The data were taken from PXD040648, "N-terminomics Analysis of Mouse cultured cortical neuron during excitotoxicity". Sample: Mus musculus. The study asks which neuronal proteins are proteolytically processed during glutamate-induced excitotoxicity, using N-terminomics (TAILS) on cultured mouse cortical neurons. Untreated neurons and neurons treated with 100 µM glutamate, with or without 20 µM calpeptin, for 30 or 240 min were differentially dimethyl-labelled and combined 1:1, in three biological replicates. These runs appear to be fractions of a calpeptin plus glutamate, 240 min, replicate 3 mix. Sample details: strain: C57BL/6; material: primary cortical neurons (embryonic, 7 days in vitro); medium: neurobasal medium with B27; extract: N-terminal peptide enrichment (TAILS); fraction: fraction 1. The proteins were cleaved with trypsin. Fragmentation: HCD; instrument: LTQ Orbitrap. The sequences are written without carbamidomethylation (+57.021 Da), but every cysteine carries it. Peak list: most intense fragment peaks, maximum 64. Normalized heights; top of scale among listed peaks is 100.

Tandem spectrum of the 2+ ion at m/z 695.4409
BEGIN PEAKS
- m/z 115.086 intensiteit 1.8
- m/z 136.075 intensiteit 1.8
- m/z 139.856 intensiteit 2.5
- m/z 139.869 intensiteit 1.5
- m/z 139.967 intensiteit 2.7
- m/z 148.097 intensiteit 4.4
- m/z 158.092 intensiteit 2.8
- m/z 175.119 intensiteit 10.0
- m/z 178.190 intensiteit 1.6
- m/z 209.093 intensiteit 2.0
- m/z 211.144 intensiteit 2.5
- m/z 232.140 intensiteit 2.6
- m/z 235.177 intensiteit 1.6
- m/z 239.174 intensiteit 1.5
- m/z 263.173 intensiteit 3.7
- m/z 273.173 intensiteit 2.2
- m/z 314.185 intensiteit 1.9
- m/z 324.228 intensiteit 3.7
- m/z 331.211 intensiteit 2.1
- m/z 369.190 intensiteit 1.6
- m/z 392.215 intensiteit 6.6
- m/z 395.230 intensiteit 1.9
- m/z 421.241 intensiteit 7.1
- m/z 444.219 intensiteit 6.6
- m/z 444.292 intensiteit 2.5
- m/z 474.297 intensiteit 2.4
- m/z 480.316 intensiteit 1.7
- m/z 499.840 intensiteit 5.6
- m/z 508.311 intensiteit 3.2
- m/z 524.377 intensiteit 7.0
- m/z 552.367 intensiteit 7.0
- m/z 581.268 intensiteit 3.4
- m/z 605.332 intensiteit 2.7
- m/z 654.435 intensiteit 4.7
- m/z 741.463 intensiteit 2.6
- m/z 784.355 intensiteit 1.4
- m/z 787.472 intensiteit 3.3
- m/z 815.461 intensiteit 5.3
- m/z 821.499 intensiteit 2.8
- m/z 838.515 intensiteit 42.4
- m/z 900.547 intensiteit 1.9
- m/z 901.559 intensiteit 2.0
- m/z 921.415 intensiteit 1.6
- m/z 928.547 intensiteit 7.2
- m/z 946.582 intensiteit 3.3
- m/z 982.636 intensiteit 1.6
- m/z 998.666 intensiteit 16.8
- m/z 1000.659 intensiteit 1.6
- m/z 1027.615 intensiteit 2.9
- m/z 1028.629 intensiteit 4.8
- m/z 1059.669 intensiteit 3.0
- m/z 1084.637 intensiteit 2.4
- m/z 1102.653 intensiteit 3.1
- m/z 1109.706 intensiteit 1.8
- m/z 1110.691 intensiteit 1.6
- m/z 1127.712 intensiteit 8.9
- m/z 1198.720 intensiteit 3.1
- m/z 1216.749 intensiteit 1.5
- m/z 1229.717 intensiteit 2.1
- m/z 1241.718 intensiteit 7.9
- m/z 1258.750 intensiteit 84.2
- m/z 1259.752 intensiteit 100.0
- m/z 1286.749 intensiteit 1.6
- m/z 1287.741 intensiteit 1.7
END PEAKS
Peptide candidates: {"(+32.06)-VMEK(+32.06)PSPLLVGR": "90%"}
PTMs: a deuterated dimethyl label on the N-terminus and a deuterated dimethyl label on K4; Elemental formula: C63H104[2H]8N16O16S; Theoretical neutral mass: 1388.8665 Da; Intensity explained: 79%; Bonds covered: 10 of 11; Neutral mass: 1388.867 Da; Residues the ladder does not order: P7-L8
Fragment matches:
BEGIN PEAKS
- m/z 115.086 intensiteit 1.8 none
- m/z 136.075 intensiteit 1.8 none
- m/z 139.856 intensiteit 2.5 none
- m/z 139.869 intensiteit 1.5 none
- m/z 139.967 intensiteit 2.7 none
- m/z 148.097 intensiteit 4.4 none
- m/z 158.092 intensiteit 2.8 y(1)-NH3
- m/z 175.119 intensiteit 10.0 y(1)
- m/z 178.190 intensiteit 1.6 none
- m/z 209.093 intensiteit 2.0 none
- m/z 211.144 intensiteit 2.5 int PL
- m/z 232.140 intensiteit 2.6 y(2)
- m/z 235.177 intensiteit 1.6 a(2)
- m/z 239.174 intensiteit 1.5 none
- m/z 263.173 intensiteit 3.7 b(2)
- m/z 273.173 intensiteit 2.2 none
- m/z 314.185 intensiteit 1.9 y(3)-NH3
- m/z 324.228 intensiteit 3.7 int PLL
- m/z 331.211 intensiteit 2.1 y(3)
- m/z 369.190 intensiteit 1.6 none
- m/z 392.215 intensiteit 6.6 b(3)
- m/z 395.230 intensiteit 1.9 int PSPL
- m/z 421.241 intensiteit 7.1 int MEK(+32.06)
- m/z 444.219 intensiteit 6.6 none
- m/z 444.292 intensiteit 2.5 y(4)
- m/z 474.297 intensiteit 2.4 none
- m/z 480.316 intensiteit 1.7 int PLLVG
- m/z 499.840 intensiteit 5.6 y(9)^2
- m/z 508.311 intensiteit 3.2 int PSPLL
- m/z 524.377 intensiteit 7.0 none
- m/z 552.367 intensiteit 7.0 b(4)
- m/z 581.268 intensiteit 3.4 none
- m/z 605.332 intensiteit 2.7 none
- m/z 654.435 intensiteit 4.7 y(6)
- m/z 741.463 intensiteit 2.6 y(7)
- m/z 784.355 intensiteit 1.4 none
- m/z 787.472 intensiteit 3.3 none
- m/z 815.461 intensiteit 5.3 none
- m/z 821.499 intensiteit 2.8 y(8)-NH3
- m/z 838.515 intensiteit 42.4 y(8)
- m/z 900.547 intensiteit 1.9 none
- m/z 901.559 intensiteit 2.0 none
- m/z 921.415 intensiteit 1.6 none
- m/z 928.547 intensiteit 7.2 none
- m/z 946.582 intensiteit 3.3 b(8)
- m/z 982.636 intensiteit 1.6 none
- m/z 998.666 intensiteit 16.8 y(9)
- m/z 1000.659 intensiteit 1.6 none
- m/z 1027.615 intensiteit 2.9 none
- m/z 1028.629 intensiteit 4.8 none
- m/z 1059.669 intensiteit 3.0 b(9)
- m/z 1084.637 intensiteit 2.4 none
- m/z 1102.653 intensiteit 3.1 none
- m/z 1109.706 intensiteit 1.8 y(10)-H2O
- m/z 1110.691 intensiteit 1.6 y(10)-NH3
- m/z 1127.712 intensiteit 8.9 y(10)
- m/z 1198.720 intensiteit 3.1 b(11)-NH3
- m/z 1216.749 intensiteit 1.5 none
- m/z 1229.717 intensiteit 2.1 none
- m/z 1241.718 intensiteit 7.9 y(11)-NH3
- m/z 1258.750 intensiteit 84.2 y(11)
- m/z 1259.752 intensiteit 100.0 y(11) M+1
- m/z 1286.749 intensiteit 1.6 none
- m/z 1287.741 intensiteit 1.7 none
END PEAKS